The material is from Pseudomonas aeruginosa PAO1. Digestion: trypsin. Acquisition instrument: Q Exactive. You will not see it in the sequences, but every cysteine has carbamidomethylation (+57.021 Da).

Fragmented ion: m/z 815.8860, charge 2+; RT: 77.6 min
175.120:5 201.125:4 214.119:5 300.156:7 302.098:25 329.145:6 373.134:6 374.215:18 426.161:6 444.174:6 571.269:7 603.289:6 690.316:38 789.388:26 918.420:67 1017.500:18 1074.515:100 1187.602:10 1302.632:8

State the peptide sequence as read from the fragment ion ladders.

Precursor m/z 815.8860, charge 2+, neutral mass 1629.757 Da.

y series, C-terminal residue first, counted from water plus a proton (19.018):
y1 175.120: +156.102 = R
y3 374.215: +199.095 = a mass that would fit A + Q
y5 603.289: +229.074 = a mass that would fit D + N
y6 690.316: +87.027 = S
y7 789.388: +99.072 = V
y8 918.420: +129.032 = E
y9 1017.500: +99.080 = V
y10 1074.515: +57.015 = G
y11 1187.602: +113.087 = L/I
y12 1302.632: +115.030 = D
Gap between the last y ion and the whole peptide (MH+): 328.13 = residues not identified by this step

b series, N-terminal residue first, counted from a proton (1.007):
b? 214.119: +213.112 = a mass that would fit G + R, or N + V
b? 329.145: +115.026 = D
b? 444.174: +115.029 = D

Reading, N- to C-terminus: [213.112]DDLGVEVS[229.074][199.095]R (unresolved stretches are given as masses). Read L as L or I.

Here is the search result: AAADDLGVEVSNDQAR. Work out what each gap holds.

213.112: AAA, 213.111 by calculation
229.074: ND, 229.070 by calculation
199.095: QA, 199.096 by calculation
The peptide's calculated mass is 1629.759 Da.

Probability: 0.99
What each peak is: 175.120 = y1, 214.119 = b3, 302.098 = internal ADD, 329.145 = b4, 373.134 = internal AADD, 374.215 = y3, 426.161 = b5-H2O, 444.174 = b5, 603.289 = y5, 690.316 = y6, 789.388 = y7, 918.420 = y8, 1017.500 = y9, 1074.515 = y10, 1187.602 = y11, 1302.632 = y12